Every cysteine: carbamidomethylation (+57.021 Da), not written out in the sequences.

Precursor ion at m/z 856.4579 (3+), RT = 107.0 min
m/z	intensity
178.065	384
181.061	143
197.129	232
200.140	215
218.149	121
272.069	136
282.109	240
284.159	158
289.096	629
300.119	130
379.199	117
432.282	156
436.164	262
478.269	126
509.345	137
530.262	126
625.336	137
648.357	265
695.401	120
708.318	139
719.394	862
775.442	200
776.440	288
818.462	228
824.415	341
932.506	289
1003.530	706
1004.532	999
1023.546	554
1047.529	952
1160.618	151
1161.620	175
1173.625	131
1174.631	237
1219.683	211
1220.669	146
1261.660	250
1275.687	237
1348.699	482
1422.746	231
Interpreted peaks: y2 = 218.149, y4 = 432.282, y6 = 648.357, y7 = 719.394, y8 = 818.462, y9 = 932.506, y10 = 1047.529, y11 = 1160.618, y12 = 1261.660, y13 = 1348.699, b2 = 200.140, b5 = 509.345, b10 = 1023.546, int PV = 197.129, int PVS = 284.159, y11 M+1 = 1161.620
First choice: AKPVIGEVNDPVSTIDNVASETLAK
Conf.: 0.99
Modifications: none | Molecular formula: C111H187N29O40 | Precursor error: +1.1 ppm | Cleavages seen: 13 of 24 | From protein: Perilipin (NEMVEDRAFT_v1g237612, A7SZB9) | Protein positions: 90-114 | Species: Nematostella vectensis | Measured neutral mass: 2566.352 Da | Termini: one end was not made by the enzyme | Stretches of unproven order: A1-K2, P3-I5, G6-D10, P11-V12, S20-E21, T22-L23, A24-K25

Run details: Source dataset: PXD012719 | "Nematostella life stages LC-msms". Sample: Nematostella vectensis. Digestion enzyme: trypsin. Run on Q Exactive, fragmented with HCD.